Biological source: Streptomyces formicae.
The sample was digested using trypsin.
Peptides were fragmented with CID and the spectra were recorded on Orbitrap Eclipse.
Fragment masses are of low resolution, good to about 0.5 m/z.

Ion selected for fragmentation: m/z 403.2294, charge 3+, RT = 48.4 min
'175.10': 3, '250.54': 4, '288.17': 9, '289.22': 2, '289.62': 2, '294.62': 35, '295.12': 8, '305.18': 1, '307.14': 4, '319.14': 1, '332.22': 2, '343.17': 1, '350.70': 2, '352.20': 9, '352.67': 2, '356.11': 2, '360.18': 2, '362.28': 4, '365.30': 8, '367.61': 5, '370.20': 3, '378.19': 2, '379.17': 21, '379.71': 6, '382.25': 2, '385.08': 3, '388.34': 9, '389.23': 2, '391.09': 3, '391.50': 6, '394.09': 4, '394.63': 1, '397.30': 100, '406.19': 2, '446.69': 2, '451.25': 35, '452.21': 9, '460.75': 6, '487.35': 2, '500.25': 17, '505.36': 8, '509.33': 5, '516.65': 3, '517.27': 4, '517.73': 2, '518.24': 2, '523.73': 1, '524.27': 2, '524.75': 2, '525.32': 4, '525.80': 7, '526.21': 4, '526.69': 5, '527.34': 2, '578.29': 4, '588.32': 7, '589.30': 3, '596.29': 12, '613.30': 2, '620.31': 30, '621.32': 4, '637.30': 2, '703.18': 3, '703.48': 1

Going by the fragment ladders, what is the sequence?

The precursor at m/z 403.2294, charge 3+, has a neutral mass of 1206.666 Da.

The y series goes from the C-terminus, and its starting value is water plus a proton (19.018):
y1 175.10: +156.08 = R
y2 288.17: +113.07 = L/I
y3 451.25: +163.08 = Y
y4 588.32: +137.07 = H
From the final y ion to the whole peptide (MH+): 619.35 = a gap consistent with E + W, after taking off the terminal +304.21

b series, N-terminal residue first, counted from a proton (1.007):
b2 505.36: +504.35 = a gap consistent with A + E, or L/I + S, or T + V, after taking off the terminal +304.21
b3 620.31: +114.95 = D

The steps fix <504.35>DHYLR, where a mass stands for residues that they leave open. L stands for leucine or isoleucine, which have the same mass.

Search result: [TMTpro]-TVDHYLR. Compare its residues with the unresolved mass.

504.35 Da is [TMTpro]-TV, whose residues add up to 504.323.
Calculated mass 1206.668 Da; observed 1206.666 Da.

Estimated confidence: 0.99
Peak annotations:
| m/z | ion |
|---|---|
| 397.30 | parent-H2O^3 |
| 294.62 | y4^2 |
| 451.25 | y3 |
| 620.31 | b3 |
| 379.17 | b4^2 |
| 288.17 | y2 |
| 352.20 | y5^2 |
| 452.21 | y3 13C |
| 505.36 | b2 |
| 588.32 | y4 |
| 460.75 | b5^2 |
| 621.32 | b3 13C |
| 517.27 | b6^2 |
| 175.10 | y1 |
| 589.30 | y4 13C |